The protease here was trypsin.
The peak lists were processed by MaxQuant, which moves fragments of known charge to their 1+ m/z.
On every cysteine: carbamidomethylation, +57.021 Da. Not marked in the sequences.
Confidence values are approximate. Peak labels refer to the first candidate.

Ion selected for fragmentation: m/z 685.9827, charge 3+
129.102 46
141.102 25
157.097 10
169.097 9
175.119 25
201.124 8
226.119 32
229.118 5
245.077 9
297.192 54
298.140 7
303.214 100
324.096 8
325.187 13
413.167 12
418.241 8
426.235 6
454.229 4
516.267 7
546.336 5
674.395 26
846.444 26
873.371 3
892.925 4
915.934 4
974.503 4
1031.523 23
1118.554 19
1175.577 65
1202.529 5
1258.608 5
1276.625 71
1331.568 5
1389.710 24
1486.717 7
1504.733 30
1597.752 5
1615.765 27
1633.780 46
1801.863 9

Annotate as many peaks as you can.
y1 = 175.119, y2 = 303.214, y3 = 418.241, y4 = 546.336, y5 = 674.395, y7 = 846.444, y8 = 974.503, y9 = 1031.523, y9++ = 516.267, y10 = 1118.554, y11 = 1175.577, y12 = 1276.625, y13 = 1389.710, y14 = 1504.733, y15 = 1633.780, b2 = 157.097, b3 = 324.096, y12-H2O = 1258.608, y14-H2O = 1486.717, y15-H2O = 1615.765, y17-H3PO4 = 1801.863, b3-H3PO4 = 226.119, b4-H3PO4 = 325.187, b5-H3PO4 = 454.229, a2 = 129.102, internal VE-CO = 201.124, internal VE = 229.118, internal ED = 245.077

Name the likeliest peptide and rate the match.
GVS[Phospho]VEDLTGSGQGDQKDKR - 99%

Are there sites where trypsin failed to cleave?
2 missed, following K16 and K18.

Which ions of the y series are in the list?
y1, y2, y3, y4, y5, y7, y8, y9, y10, y11, y12, y13, y14 and y15.